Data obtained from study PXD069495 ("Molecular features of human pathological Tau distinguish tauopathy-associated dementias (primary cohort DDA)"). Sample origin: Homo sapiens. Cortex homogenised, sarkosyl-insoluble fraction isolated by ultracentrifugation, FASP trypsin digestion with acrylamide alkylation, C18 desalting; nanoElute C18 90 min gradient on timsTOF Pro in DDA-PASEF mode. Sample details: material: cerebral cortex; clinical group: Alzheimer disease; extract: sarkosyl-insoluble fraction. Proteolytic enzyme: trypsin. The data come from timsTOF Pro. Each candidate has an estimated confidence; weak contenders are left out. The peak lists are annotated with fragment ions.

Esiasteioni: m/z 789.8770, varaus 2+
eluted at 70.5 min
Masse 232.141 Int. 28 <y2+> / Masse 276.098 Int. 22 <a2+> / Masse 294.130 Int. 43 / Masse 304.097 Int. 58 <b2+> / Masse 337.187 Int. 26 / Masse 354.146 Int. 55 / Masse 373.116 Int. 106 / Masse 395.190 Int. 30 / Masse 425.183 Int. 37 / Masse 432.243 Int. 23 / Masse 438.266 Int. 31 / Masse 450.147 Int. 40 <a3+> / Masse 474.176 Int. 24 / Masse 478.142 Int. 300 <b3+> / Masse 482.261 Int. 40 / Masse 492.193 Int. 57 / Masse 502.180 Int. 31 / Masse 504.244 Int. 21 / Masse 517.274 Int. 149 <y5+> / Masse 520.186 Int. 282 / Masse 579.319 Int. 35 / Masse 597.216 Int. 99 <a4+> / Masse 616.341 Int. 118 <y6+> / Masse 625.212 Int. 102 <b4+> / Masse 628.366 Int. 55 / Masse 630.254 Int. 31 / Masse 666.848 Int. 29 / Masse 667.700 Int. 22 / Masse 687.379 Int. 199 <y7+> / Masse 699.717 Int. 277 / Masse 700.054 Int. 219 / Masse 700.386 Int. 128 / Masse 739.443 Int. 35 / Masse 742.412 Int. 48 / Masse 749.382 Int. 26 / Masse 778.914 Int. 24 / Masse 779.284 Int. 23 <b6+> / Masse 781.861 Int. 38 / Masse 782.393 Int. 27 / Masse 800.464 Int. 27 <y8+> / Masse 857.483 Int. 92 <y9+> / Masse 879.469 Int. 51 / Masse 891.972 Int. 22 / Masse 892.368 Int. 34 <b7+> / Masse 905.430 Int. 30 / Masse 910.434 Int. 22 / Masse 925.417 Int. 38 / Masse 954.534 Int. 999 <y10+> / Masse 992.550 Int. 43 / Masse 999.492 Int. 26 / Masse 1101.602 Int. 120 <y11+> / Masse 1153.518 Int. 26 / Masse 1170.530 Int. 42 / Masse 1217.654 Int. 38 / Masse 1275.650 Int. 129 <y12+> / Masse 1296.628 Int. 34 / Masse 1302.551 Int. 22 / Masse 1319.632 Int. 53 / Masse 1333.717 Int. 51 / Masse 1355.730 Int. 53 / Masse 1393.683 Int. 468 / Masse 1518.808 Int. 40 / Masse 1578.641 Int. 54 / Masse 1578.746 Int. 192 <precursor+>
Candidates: {"C(pam)EC(pam)FPGLAVGLDGR": "99%"}
Modified residues: propionamide on C1 and propionamide on C3
Monoisotopic mass: 1577.7330 Da
Precursor error: +4.1 ppm
Share of listed intensity explained: 48%
Bond coverage: 9 of 13
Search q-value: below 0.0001
Observed mass: 1577.739 Da
Looks chimeric with: GTLPPAALEPQTTVIHNPVDGIK, charge 3, m/z 790.10; its peaks: y4+ 432.243, y6+ 628.366, y7+ 742.412, y8+ 879.469, y9+ 992.550